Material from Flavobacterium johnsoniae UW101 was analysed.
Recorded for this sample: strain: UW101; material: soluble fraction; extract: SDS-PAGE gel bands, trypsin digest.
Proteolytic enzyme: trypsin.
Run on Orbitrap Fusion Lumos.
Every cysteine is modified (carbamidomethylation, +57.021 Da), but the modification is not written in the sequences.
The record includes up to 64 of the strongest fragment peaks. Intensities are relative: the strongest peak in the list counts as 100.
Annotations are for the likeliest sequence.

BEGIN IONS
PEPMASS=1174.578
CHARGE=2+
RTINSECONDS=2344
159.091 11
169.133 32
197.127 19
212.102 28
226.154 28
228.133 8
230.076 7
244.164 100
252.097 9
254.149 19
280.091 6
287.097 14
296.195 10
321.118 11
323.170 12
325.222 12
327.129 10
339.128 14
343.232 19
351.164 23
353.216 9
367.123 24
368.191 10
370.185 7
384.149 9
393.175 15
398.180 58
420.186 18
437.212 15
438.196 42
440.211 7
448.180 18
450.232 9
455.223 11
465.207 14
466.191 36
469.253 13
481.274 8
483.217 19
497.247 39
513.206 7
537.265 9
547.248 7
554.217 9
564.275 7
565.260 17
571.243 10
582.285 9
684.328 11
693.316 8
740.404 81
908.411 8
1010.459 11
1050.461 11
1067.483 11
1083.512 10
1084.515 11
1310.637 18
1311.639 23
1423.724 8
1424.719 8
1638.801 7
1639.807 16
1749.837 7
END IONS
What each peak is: 159.091 = imm W; 226.154 = y2-H2O+; 228.133 = internal LGG; 230.076 = b2+; 244.164 = y2+; 254.149 = internal GPV; 287.097 = b3+; 296.195 = internal PVV; 325.222 = y3-H2O+; 327.129 = internal NDP; 343.232 = y3+; 353.216 = internal GPVV; 367.123 = b4-NH3+; 368.191 = internal NGPV; 384.149 = b4+; 398.180 = internal PNW; 455.223 = a5+; 465.207 = b5-H2O+; 466.191 = b5-NH3+; 481.274 = internal PVVQG; 483.217 = b5+; 497.247 = internal PNWV; 513.206 = internal DPNW; 564.275 = b6-H2O+; 565.260 = b6-NH3+; 582.285 = b6+; 693.316 = b7-NH3+; 740.404 = y6+; 908.411 = b10-NH3+; 1083.512 = y9+; 1084.515 = y9+ isotope; 1310.637 = y12+; 1311.639 = y12+ isotope; 1423.724 = y13+; 1424.719 = y13+ isotope; 1638.801 = y16+; 1749.837 = y17-NH3+
Call: DNGPVVQGSALGGLNNDPNWVPK (0.98)
PTMs: none
Elemental formula: C102H158N30O34
Calculated monoisotopic mass: 2347.1557 Da
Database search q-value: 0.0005
Protein: Elongation factor Tu (tuf, A5FIJ9)
Residues: 166-188
Protein's organism: Flavobacterium johnsoniae
Observed mass: 2347.141 Da
Stretches of unproven order: D1-N2, G8-A10, G12-L14, N15-D17, P18-W20, P22-K23